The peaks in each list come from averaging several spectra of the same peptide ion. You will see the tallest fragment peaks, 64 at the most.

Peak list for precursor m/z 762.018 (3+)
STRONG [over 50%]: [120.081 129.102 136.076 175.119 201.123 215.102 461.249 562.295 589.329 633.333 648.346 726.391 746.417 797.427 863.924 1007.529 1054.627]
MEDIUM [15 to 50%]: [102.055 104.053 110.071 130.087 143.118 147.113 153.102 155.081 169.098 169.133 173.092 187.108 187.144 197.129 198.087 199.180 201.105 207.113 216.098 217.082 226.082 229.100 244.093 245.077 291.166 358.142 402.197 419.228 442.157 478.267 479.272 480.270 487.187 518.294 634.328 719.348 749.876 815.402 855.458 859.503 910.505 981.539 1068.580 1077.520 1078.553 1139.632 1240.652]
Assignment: LN(+0.98)GDN(+0.98)GEYTC(+57.02)DALIIATGASAR
Probability correct: 90%
Calculated monoisotopic mass: 2283.0325 Da | Matched intensity: 26% | Backbone bonds with an ion: 6 of 21 | Protein: Thioredoxin reductase (trxB, P0A9P4) | Residues: 97-118
Fragment assignments: imm. E at 102.055, imm. Y at 136.076, y1 at 175.119, int GAS-H2O at 198.087, a2 at 201.123, int GAS at 216.098, y5 at 461.249, y6 at 562.295, y7 at 633.333, y7+i at 634.328, y8 at 746.417, y9 at 859.503

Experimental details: Sample species: Escherichia coli. Fragmented using HCD.